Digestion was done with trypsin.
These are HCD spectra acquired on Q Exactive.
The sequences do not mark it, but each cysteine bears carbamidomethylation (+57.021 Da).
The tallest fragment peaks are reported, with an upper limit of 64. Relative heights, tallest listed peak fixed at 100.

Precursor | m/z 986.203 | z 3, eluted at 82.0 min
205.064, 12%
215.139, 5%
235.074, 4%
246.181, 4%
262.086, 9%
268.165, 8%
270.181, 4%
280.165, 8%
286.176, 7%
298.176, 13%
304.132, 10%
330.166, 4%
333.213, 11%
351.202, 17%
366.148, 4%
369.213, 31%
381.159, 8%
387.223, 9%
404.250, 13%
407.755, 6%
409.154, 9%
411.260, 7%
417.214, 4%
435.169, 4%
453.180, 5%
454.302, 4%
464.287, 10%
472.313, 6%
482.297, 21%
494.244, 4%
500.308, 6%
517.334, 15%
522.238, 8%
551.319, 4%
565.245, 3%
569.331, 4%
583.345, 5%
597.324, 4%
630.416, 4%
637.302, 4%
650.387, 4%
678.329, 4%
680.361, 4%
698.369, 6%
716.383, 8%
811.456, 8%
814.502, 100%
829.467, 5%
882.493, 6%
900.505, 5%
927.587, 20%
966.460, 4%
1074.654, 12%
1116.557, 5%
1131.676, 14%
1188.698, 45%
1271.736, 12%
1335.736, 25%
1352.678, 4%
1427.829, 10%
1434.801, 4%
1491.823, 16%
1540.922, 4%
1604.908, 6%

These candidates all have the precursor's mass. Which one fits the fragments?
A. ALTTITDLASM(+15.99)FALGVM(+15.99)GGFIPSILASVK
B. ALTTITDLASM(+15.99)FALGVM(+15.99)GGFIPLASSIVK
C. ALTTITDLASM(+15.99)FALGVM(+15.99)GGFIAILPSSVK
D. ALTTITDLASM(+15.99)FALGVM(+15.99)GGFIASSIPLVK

Answer: A
Compare the matched b and y ions: 22 for A, 18 for B, 19 for C and 18 for D.

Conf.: firm
Assignments:
205.064 → M(+15.99)G internal
215.139 → LT internal
235.074 → SM(+15.99) internal
246.181 → y_2+
262.086 → M(+15.99)GG internal
268.165 → b_3-H2O+
270.181 → LGV internal
280.165 → IPS-H2O internal
286.176 → b_3+
298.176 → IPS internal
304.132 → GVM(+15.99) internal
330.166 → ITD internal
333.213 → y_3+
366.148 → M(+15.99)FA internal
369.213 → b_4-H2O+
387.223 → b_4+
404.250 → y_4+
407.755 → y_8++
409.154 → M(+15.99)GGF internal
411.260 → IPSI internal
417.214 → LGVM(+15.99) internal
453.180 → ASM(+15.99)F internal
472.313 → a_5+
482.297 → b_5-H2O+
500.308 → b_5+
517.334 → y_5+
569.331 → PSILAS internal
583.345 → b_6-H2O+
630.416 → y_6+
698.369 → b_7-H2O+
716.383 → b_7+
811.456 → b_8-H2O+
814.502 → y_8+
829.467 → b_8+
882.493 → b_9-H2O+
900.505 → b_9+
927.587 → y_9+
1074.654 → y_10+
1116.557 → b_11-H2O+
1131.676 → y_11+
1188.698 → y_12+
1271.736 → y_13-CH4SO+
1335.736 → y_13+
1352.678 → b_13+
1427.829 → y_15-CH4SO+
1434.801 → y_14+
1491.823 → y_15+
1604.908 → y_16+